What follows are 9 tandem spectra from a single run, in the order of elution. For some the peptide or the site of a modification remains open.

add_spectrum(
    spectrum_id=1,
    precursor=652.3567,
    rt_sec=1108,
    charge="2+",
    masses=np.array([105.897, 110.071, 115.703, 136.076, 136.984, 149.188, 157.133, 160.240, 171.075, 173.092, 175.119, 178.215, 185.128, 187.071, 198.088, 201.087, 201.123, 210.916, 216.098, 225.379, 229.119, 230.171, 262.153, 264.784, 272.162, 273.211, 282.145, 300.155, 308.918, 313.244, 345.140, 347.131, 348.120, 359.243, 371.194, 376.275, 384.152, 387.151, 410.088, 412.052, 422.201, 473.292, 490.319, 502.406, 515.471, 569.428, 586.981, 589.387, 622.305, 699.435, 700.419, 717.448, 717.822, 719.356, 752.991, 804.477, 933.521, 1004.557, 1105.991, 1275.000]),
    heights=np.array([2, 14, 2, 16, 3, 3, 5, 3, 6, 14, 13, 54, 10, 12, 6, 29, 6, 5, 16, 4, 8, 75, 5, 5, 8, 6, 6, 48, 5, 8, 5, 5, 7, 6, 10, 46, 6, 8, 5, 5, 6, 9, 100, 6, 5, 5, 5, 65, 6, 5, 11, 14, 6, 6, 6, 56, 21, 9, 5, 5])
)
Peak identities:
y1 +K(tmt)	376.28
y2 +N	490.32
y3 +V	589.39
y4 +Q	717.45
y5 +S	804.48
y6 +E	933.52
y7 +A	1004.56
b2 +AD	187.07
b3 +I	300.16
b4 +A	371.19
y2-NH3	473.29
y4-H2O	699.44
y4-NH3	700.42
b3-H2O	282.15
a3	272.16
internal-IA-CO	157.13
internal-AE-CO	173.09
internal-IA	185.13
internal-SQ-H2O	198.09
internal-AE	201.09
internal-DI-CO	201.12
internal-SQ	216.10
internal-DI	229.12
internal-ESQ	345.14
cleaved tag	230.17
Putative peptide: ADIAESQVNK(tmt)
Confidence in the match: confident
Backbone bonds with an ion: 8 of 9
Precursor neutral mass: 1302.699 Da
Order taken from the database: A1-D2

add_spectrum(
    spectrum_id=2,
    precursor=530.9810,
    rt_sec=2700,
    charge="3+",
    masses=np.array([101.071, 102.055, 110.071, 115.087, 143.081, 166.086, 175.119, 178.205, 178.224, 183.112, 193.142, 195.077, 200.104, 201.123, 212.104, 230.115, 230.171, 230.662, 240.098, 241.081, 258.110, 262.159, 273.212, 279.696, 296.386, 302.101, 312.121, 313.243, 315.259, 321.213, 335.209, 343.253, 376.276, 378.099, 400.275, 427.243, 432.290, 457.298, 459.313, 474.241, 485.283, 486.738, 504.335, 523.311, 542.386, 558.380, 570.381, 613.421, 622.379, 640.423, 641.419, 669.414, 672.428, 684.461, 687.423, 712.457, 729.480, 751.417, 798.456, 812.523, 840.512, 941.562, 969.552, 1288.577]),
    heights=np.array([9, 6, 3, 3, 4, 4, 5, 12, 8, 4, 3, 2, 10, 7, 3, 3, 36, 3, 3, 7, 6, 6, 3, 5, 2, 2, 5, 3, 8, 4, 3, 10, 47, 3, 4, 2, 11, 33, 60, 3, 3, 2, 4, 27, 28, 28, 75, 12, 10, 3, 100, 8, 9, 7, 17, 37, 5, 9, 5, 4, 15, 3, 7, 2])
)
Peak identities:
y1 +K(tmt)	376.28
y2 +M(ox)	523.31
y2^2+	262.16
y3 +V	622.38
y4 +E	751.42
b1 +(tmt)-I	343.25
b2 +G	400.28
b3 +G	457.30
b4 +L	570.38
b5 +A	641.42
b6 +A	712.46
b7 +Q	840.51
b8 +E	969.55
y2-CH4SO	459.31
y3-CH4SO	558.38
y4-CH4SO	687.42
a1	315.26
a4	542.39
a5	613.42
a6	684.46
a7	812.52
a8	941.56
internal-AA-CO	115.09
internal-AA	143.08
internal-AQ	200.10
internal-QE-CO	230.12
internal-QE-H2O	240.10
internal-QE	258.11
immonium Q	101.07
immonium E	102.06
cleaved tag	230.17
Putative peptide: (tmt)-IGGLAAQEVM(ox)K(tmt)
Confidence in the match: confident
Backbone bonds with an ion: 10 of 10
From protein: Ubiquitin-like modifier-activating enzyme 1 (Uba1, Q02053)
Precursor neutral mass: 1589.921 Da
Order taken from the database: none

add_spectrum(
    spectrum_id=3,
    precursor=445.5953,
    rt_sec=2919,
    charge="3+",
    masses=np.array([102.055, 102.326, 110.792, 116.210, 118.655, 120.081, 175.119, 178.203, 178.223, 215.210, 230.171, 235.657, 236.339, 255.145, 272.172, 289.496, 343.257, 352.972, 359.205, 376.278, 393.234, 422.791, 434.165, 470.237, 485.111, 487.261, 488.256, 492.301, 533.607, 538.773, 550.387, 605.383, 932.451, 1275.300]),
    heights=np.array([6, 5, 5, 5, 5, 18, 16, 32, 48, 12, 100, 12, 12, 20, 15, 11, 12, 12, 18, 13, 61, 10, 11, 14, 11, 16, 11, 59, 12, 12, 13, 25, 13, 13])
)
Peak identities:
y1 +R	175.12
y2 +P	272.17
y3 +S	359.21
y4 +Q	487.26
b1 +(tmt)-Y	393.23
b2 +V	492.30
b3 +L	605.38
y2-NH3	255.15
y4-NH3	470.24
immonium E	102.06
cleaved tag	230.17
Putative peptide: (tmt)-YVLELQSPR isolated at M+1
Confidence in the match: confident
Backbone bonds with an ion: 7 of 8
From protein: Isoform 2 of PDZ and LIM domain protein 7 (Pdlim7, Q3TJD7-2)
Precursor neutral mass: 1333.764 Da (M+1 peak)
Order taken from the database: E4-L5

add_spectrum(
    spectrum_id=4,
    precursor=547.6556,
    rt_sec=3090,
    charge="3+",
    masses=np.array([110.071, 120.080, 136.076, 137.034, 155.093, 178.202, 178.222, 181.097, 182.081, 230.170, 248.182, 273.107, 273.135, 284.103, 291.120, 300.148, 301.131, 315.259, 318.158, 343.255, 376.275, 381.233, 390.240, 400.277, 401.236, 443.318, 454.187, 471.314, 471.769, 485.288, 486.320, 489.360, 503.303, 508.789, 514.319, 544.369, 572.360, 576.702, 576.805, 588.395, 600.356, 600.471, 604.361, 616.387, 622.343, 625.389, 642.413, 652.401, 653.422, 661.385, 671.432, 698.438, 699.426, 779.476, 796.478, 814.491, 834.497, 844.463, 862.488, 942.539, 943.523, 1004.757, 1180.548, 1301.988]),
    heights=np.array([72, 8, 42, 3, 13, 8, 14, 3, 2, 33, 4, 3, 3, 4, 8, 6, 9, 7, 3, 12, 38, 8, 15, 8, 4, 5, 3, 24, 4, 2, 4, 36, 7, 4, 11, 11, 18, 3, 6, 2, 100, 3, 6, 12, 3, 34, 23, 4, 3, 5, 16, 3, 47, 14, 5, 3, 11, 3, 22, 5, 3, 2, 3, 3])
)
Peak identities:
y1 +K(tmt)	376.28
y2 +L	489.36
y3 +H(ox)	642.41
y4 +H	779.48
y4^2+	390.24
y5 +Y	942.54
y5^2+	471.77
b1 +(tmt)-I	343.26
b2 +G	400.28
b3 +A	471.31
b4 +E	600.36
b5 +V	699.43
b6 +Y	862.49
b8^2+ +HH(ox)	576.81
y3-NH3	625.39
a1	315.26
a3	443.32
a4	572.36
a5	671.43
a6	834.50
internal-YH-CO	273.14
internal-HH(ox)	291.12
internal-YH	301.13
internal-YHH(ox)	454.19
immonium H	110.07
immonium Y	136.08
cleaved tag	230.17
Putative peptide: (tmt)-IGAEVYHH(ox)LK(tmt)
Confidence in the match: likely
Precursor neutral mass: 1639.945 Da

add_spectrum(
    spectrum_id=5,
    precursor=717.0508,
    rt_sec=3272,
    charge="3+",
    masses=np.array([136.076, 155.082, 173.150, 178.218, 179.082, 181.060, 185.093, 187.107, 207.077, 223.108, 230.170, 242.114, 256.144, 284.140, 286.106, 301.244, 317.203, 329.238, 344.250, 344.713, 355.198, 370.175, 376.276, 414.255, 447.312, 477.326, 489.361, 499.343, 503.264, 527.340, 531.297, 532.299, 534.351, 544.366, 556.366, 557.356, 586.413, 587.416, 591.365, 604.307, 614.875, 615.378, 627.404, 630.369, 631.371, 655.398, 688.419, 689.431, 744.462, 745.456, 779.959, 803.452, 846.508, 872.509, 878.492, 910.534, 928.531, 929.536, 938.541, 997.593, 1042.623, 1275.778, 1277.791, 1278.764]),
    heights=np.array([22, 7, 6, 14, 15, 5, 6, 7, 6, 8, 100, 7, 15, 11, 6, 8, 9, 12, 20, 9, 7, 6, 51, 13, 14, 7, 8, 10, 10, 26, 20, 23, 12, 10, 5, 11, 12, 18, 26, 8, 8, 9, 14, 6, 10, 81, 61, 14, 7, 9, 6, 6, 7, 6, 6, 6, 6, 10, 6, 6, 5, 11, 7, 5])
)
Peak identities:
y1 +K(tmt)	376.28
y2 +A	447.31
y4 +GS	591.37
y5 +P	688.42
y5^2+	344.71
y6 +D	803.45
b2 +(tmt)-PS	414.26
b3 +L	527.34
b4 +Q	655.40
a3	499.34
a4	627.40
internal-PGS	242.11
immonium Y	136.08
cleaved tag	230.17
Putative peptide: (tmt)-PSLQPWSASYDPGSAK(tmt)
Confidence in the match: confident
Backbone bonds with an ion: 8 of 15
From protein: Carbonic anhydrase 3 (Ca3, P16015)
Precursor neutral mass: 2148.131 Da
Order taken from the database: P1-S2, P5-Y10, G13-S14

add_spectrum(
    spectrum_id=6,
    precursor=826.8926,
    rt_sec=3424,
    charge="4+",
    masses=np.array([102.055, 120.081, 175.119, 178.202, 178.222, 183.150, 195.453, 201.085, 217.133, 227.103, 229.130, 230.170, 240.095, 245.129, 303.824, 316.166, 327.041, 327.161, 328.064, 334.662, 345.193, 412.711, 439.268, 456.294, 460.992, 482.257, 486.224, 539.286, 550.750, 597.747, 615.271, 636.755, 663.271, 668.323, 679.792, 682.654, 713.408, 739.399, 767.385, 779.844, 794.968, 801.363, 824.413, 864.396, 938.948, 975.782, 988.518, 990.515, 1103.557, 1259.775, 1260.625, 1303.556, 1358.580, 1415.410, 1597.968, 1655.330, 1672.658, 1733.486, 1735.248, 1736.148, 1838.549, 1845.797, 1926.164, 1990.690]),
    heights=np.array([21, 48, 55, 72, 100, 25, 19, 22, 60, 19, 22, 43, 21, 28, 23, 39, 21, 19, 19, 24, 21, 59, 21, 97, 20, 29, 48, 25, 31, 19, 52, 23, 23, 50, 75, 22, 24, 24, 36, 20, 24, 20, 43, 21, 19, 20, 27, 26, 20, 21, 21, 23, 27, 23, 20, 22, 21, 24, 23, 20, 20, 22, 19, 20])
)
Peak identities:
y1 +R	175.12
y4 +PIA	456.29
y8	988.52
y11 +ASN	1260.63
b1 +(tmt)-D	345.19
b2 +H	482.26
b3 +G	539.29
b4 +E	668.32
b4^2+	334.66
b5 +V	767.39
b6 +G	824.41
b6^2+	412.71
b7^2+ +M(ox)	486.22
b8^2+ +E	550.75
b9^2+ +E	615.27
b10 +E	1358.58
b10^2+	679.79
y2-NH3	229.13
y4-NH3	439.27
a5	739.40
internal-PF-CO	217.13
internal-EP	227.10
internal-PF	245.13
internal-PFA	316.17
immonium E	102.06
immonium F	120.08
cleaved tag	230.17
Putative peptide: (tmt)-DHGEVGM(ox)EEEPFALGAEASNFQQEPIAR isolated at M+1
Confidence in the match: confident
Backbone bonds with an ion: 14 of 27
From protein: Synaptopodin (Synpo, Q8CC35)
Precursor neutral mass: 3303.541 Da (M+1 peak)
Order taken from the database: P11-E17, A18-N20, F21-E24, P25-A27

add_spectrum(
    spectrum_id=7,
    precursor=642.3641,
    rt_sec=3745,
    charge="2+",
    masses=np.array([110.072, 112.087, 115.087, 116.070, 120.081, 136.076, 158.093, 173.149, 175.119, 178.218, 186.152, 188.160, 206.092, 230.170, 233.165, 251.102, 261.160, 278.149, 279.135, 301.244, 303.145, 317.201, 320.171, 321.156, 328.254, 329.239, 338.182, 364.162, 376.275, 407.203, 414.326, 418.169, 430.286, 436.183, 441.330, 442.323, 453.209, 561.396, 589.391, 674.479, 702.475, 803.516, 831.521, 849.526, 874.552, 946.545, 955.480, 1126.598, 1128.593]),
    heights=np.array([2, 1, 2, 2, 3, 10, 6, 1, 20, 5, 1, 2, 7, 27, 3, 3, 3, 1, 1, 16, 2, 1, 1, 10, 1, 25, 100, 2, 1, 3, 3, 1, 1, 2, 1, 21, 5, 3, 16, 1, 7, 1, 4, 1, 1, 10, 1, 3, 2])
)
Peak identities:
y1 +R	175.12
y2 +Y	338.18
y3 +N(deam)	453.21
y7	955.48
b1 +(tmt)-V	329.24
b2 +I	442.32
b3 +F	589.39
b4 +L	702.48
b5 +E	831.52
b6 +N(deam)	946.55
y1-NH3	158.09
y2-H2O	320.17
y2-NH3	321.16
y3-NH3	436.18
a1	301.24
a2	414.33
a3	561.40
a4	674.48
internal-IF-CO	233.17
internal-IF	261.16
immonium R-NH3	112.09
immonium F	120.08
immonium Y	136.08
cleaved tag	230.17
Putative peptide: (tmt)-VIFLEN(deam)YR
Confidence in the match: confident
Backbone bonds with an ion: 7 of 7
Precursor neutral mass: 1282.714 Da
Order taken from the database: none

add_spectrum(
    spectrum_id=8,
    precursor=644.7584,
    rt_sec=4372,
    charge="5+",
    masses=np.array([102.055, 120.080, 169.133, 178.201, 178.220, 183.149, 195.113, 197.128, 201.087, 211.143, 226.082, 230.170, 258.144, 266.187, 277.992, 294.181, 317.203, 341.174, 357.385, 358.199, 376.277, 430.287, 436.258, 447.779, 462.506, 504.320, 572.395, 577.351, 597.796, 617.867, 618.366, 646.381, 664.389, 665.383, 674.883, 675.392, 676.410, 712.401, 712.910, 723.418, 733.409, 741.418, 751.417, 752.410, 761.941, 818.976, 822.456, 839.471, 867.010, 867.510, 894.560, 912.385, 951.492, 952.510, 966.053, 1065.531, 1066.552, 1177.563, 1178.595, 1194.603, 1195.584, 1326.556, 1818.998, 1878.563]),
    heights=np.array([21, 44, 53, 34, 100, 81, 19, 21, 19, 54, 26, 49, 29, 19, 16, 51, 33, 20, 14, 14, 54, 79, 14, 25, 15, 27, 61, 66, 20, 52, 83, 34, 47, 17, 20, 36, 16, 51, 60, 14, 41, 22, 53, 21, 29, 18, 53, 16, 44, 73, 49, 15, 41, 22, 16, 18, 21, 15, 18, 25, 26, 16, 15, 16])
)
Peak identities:
y1 +K(tmt)	376.28
y3 +PV	572.40
y6 +PPQ	894.56
y6^2+	447.78
y10^2+	712.40
y11^2+ +V	761.94
y13^2+ +PL	867.01
b1 +(tmt)-S	317.20
b2 +L	430.29
b3 +F	577.35
b4 +S	664.39
b5 +S	751.42
b6 +A	822.46
b7 +E	951.49
b8 +N	1065.53
b9 +E	1194.60
y8-NH3^2+	618.37
y9-NH3^2+	675.39
b4-H2O	646.38
b5-H2O	733.41
b9-NH3	1177.56
internal-PV-CO	169.13
internal-PL-CO	183.15
internal-PP	195.11
internal-PV	197.13
internal-AE	201.09
internal-PL	211.14
internal-PPV	294.18
internal-PPVPL	504.32
immonium E	102.06
immonium F	120.08
cleaved tag	230.17
y13^2+ 13C	867.51
Putative peptide: (tmt)-SLFSSAENEPPVPLVGNW(ox)RPPQPVK(tmt)
Confidence in the match: likely
Precursor neutral mass: 3218.756 Da

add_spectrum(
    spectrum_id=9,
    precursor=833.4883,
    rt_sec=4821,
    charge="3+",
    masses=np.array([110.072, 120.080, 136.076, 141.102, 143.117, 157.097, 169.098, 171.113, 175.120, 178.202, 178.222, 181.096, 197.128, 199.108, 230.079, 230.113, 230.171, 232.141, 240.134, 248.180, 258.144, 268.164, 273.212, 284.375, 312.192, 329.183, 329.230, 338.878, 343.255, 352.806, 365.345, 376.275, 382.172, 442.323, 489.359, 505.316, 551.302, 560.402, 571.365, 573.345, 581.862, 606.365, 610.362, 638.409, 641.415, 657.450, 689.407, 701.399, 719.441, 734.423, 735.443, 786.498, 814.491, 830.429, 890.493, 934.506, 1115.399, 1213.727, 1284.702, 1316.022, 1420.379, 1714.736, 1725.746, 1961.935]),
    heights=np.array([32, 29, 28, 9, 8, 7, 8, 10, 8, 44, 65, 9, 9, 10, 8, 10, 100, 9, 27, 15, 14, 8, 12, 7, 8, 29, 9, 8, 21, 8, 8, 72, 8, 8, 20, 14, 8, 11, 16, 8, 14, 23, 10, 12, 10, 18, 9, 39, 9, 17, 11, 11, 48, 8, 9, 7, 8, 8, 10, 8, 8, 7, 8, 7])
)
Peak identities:
y1 +K(tmt)	376.28
y2 +E	505.32
y3 +T	606.37
y4 +L	719.44
b1 +(tmt)-L	343.26
b3 +TE	573.35
b4 +Q	701.40
b5 +L	814.49
b11	1284.70
internal-GTA	230.11
internal-PTL	312.19
cleaved tag	230.17
Putative peptide: (tmt)-LTEQLPSGGTAPTLALLTEK(tmt)
Confidence in the match: probable
Backbone bonds with an ion: 9 of 19
From protein: Alpha-1-syntrophin (Snta1, Q61234)
Precursor neutral mass: 2497.443 Da
Order taken from the database: T2-E3, P6-A11, P12-L16

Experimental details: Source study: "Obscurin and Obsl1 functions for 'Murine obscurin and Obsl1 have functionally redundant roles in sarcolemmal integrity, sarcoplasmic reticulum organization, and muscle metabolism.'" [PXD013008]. Sample organism: Mus musculus. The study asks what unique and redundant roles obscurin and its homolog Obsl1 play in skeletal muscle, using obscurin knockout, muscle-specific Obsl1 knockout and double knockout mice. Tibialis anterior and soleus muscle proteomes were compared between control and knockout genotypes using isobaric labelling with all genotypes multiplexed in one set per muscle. Conditions of this sample: run type: fraction series; material: tibialis anterior muscle. For digestion, trypsin was used. The mass spectrometer used was LTQ Orbitrap Elite, with HCD as the fragmentation method.